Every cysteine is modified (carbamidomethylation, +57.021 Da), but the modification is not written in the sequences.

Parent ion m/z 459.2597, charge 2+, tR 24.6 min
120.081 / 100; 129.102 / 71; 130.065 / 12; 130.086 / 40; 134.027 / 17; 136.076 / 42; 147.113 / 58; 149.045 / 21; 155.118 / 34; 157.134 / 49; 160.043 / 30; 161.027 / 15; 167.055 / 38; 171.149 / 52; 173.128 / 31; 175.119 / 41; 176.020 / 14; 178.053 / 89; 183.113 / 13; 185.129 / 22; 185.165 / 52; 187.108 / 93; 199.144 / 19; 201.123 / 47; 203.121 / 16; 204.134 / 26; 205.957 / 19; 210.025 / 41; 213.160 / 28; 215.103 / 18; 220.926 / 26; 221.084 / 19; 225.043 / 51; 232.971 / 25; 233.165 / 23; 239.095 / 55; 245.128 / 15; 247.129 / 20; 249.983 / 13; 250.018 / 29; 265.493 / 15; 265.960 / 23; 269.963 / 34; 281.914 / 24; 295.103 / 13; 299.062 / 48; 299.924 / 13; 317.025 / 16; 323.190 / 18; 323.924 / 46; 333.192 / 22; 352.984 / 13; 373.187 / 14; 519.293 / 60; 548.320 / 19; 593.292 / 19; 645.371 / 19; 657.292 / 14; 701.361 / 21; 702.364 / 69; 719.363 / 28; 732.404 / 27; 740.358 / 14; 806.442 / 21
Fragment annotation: {"129.102": "y1-H2O", "147.113": "y1", "171.149": "a2", "130.086": "y1-NH3", "719.363": "y6", "333.192": "y2", "701.361": "y6-H2O", "199.144": "b2"}
Possible peptides: {"VVLTGDWK": 0.85, "something else": 0.15}
Theoretical neutral mass: 916.5018 Da
Bonds covered: 3 of 7
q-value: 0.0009
Taxon: Homo sapiens
Measured neutral mass: 916.505 Da

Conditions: Biological source: Homo sapiens. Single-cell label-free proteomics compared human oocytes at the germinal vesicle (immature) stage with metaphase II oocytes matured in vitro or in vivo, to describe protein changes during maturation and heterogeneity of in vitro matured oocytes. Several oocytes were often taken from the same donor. The sample: material: oocyte (single cell); time: germinal vesicle stage; treatment: none (immature). Enzyme used for proteolysis: trypsin. Instrument used: Q Exactive HF. Fragmentation used: HCD.